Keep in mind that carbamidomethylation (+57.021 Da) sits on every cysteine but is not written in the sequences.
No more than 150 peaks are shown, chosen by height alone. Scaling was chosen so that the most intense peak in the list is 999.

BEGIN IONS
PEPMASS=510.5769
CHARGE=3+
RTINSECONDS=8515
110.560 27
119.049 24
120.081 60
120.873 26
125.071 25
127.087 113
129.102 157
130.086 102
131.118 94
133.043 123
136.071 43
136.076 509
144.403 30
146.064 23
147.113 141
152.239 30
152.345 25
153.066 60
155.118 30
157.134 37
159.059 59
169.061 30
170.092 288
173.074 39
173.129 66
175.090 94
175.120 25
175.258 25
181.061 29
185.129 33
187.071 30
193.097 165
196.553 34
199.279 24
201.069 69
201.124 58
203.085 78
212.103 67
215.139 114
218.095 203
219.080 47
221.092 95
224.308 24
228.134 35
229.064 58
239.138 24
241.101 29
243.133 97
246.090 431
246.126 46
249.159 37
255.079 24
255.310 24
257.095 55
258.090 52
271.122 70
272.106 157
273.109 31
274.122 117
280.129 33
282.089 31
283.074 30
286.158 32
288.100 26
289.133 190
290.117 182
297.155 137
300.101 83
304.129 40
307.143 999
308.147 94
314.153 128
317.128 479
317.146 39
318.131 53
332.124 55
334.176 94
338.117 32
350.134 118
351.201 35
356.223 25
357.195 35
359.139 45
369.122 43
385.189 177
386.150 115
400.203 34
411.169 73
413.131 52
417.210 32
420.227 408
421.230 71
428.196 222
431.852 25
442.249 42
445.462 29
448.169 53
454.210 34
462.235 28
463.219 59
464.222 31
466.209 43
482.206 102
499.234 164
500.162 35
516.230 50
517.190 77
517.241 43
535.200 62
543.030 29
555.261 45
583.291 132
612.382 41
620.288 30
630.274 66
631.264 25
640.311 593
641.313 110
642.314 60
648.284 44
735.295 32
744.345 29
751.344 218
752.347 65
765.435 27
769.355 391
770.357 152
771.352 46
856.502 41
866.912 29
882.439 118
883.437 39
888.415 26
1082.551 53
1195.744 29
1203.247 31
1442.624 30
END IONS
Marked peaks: 147.113: y1, 307.143: y2, 420.227: y3, 583.291: y4, 640.311: y5, 769.355: y6, 882.439: y7, 1082.551: y9, 246.090: b2, 317.128: b3, 448.169: b4, 535.200: b5, 648.284: b6, 129.102: y1-H2O, 130.086: y1-NH3, 290.117: y2-NH3, 751.344: y6-H2O, 229.064: b2-NH3, 300.101: b3-NH3, 517.190: b5-H2O, 630.274: b6-H2O, 631.264: b6-NH3, 744.345: b7-NH3, 218.095: a2, 289.133: a3, 620.288: a6, 169.061: int(EG-H2O), 173.129: int(SL-CO), 175.090: int(MA-CO), 187.071: int(EG), 193.097: int(GY-CO), 201.069: int(MS-H2O), 201.124: int(SL), 203.085: int(MA), 215.139: int(LE-CO), 219.080: int(MS), 221.092: int(GY), 243.133: int(LE), 246.126: int(LC-CO), 274.122: int(LC), 332.124: int(EGY-H2O), 334.176: int(GYL), 350.134: int(EGY), 463.219: int(LEGY), 133.043: C(cam) immonium, 136.076: Y immonium, 308.147: y2 isotope, 318.131: b3 isotope, 421.230: y3 isotope, 464.222: int(LEGY) isotope, 641.313: y5 isotope, 642.314: y5 2nd isotope, 752.347: y6-H2O isotope, 770.357: y6 isotope, 883.437: y7 isotope
Best match: NMAMSLLEGYLCK
Estimated confidence: very strong, 99%
Lower-ranked matches: none
PTMs: only the fixed ones | Molecular formula: C65H108N16O20S3 | Theoretical neutral mass: 1528.7088 Da | Error: +0.1 ppm | Cleavages seen: 11 of 12 | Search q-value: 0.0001 | Protein's organism: Sparus aurata | Observed mass: 1528.709 Da | Order not shown by the fragments: N1-M2

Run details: Organism(s): Sparus aurata. Sample details: material: liver; trial: net handling; time: 45 days. Digest: trypsin. Spectra were acquired on Q Exactive.